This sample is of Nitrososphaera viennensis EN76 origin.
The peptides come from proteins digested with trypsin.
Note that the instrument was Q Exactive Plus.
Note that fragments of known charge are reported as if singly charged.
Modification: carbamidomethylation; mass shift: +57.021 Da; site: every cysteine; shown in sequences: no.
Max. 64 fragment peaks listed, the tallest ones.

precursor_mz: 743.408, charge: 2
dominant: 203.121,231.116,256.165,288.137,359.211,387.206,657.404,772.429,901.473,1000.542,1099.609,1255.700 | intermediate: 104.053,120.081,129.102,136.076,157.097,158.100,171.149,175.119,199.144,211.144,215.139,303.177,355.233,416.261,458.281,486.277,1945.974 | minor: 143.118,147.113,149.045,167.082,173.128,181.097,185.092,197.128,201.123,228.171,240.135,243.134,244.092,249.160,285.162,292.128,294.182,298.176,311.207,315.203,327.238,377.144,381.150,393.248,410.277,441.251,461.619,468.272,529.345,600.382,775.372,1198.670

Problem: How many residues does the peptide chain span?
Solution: Residues: 15.

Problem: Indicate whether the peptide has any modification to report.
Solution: The answer is no.

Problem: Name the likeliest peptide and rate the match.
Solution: MVGVVVEDGAIIGAR
P(correct): 99%

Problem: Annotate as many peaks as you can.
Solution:
m/z 175.119: y1
m/z 303.177: y3
m/z 416.261: y4
m/z 529.345: y5
m/z 600.382: y6
m/z 657.404: y7
m/z 772.429: y8
m/z 901.473: y9
m/z 1000.542: y10
m/z 1099.609: y11
m/z 1198.670: y12
m/z 1255.700: y13
m/z 231.116: b2
m/z 288.137: b3
m/z 387.206: b4
m/z 486.277: b5
m/z 203.121: a2
m/z 359.211: a4
m/z 458.281: a5
m/z 129.102: int(VG-CO)
m/z 157.097: int(VG)
m/z 171.149: int(VV-CO)
m/z 199.144: int(VV)
m/z 244.092: int(DGA)
m/z 256.165: int(VGV)
m/z 355.233: int(VGVV)
m/z 104.053: immonium M

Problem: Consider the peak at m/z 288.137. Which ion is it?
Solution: Peak at m/z 288.137, assigned b3: the first 3 residues (MVG), charge 1+.